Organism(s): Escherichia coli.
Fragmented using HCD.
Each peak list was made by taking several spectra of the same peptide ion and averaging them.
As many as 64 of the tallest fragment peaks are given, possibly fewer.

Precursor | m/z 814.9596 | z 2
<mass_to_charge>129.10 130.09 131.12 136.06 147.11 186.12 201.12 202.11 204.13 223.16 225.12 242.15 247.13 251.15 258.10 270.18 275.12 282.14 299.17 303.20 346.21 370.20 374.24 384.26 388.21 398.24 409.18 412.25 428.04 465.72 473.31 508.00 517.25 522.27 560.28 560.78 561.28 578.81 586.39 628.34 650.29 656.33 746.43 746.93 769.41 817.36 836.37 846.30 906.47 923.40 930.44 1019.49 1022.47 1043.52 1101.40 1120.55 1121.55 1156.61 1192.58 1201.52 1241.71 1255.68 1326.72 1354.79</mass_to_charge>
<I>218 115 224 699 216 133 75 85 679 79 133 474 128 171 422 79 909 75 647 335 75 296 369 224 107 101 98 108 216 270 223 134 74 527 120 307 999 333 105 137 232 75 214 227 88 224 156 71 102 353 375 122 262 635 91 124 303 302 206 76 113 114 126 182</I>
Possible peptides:
1. HHVEN[Methyl]ADLLIVAVGK, probability 0.99
Molecular formula: C73H121N21O21; Calculated mass: 1627.9046 Da; From protein: Bifunctional protein FolD (folD, P24186); Location: 198-212
Matched peaks: y1-H2O 129.10; y1-NH3 130.09; y1 147.11; y2-H2O 186.12; y2 204.13; a2 247.13; internal-VAV 270.18; b2 275.12; y3 303.20; y4 374.24; b7(2+) 409.18; b8(2+) 465.72; y5 473.31; b9(2+) 522.27; b10(2+) 578.81; y6 586.39; b11(2+) 628.34; y14(2+) 746.43; y14(2+) 13C 746.93; b7 817.36; b8 930.44; b9 1043.52; b10 1156.61; b11 1255.68; b12 1326.72; y13 1354.79